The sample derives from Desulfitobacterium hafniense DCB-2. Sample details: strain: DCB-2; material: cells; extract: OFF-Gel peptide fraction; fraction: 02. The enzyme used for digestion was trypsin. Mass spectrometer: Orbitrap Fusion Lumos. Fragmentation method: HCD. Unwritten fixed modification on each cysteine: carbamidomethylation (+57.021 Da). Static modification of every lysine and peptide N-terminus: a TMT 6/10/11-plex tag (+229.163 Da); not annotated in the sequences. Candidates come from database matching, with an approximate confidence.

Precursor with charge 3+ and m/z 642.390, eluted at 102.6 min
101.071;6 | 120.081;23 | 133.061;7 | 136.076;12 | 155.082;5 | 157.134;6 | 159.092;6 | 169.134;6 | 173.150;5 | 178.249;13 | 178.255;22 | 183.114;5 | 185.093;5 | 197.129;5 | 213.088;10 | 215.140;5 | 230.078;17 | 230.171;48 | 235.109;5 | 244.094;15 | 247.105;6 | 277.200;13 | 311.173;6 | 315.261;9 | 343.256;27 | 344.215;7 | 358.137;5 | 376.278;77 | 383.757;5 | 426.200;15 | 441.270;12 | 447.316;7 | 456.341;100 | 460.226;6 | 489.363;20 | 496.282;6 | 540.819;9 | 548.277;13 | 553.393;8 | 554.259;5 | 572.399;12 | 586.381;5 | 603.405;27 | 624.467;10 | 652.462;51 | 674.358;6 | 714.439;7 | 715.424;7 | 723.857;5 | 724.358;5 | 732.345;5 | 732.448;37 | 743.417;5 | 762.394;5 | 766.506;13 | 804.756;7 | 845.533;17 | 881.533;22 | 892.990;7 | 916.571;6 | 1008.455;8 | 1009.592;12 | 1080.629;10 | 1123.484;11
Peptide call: LLPVNDQAIENIK (0.99)
Modifications: only the fixed ones
Molecular formula: C81[13C]8H151N19[15N]2O25
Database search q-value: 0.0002
From protein: TRAP transporter solute receptor, TAXI family (Dhaf_0619, B8FV39)
Order not fixed by the main ion series: none
Ion assignments:
376.28 → y1
489.36 → y2
603.41 → y3
732.45 → y4
845.53 → y5
916.57 → y6
343.26 → b1
456.34 → b2
553.39 → b3
652.46 → b4
766.51 → b5
881.53 → b6
1009.59 → b7
1080.63 → b8
586.38 → y3-17
714.44 → y4-18
715.42 → y4-17
315.26 → a1
624.47 → a4
169.13 → internal-PV-28
197.13 → internal-PV
230.08 → internal-ND
244.09 → internal-DQ
311.17 → internal-PVN
358.14 → internal-NDQ
426.20 → internal-PVND
554.26 → internal-PVNDQ
101.07 → imm Q
230.17 → tag ion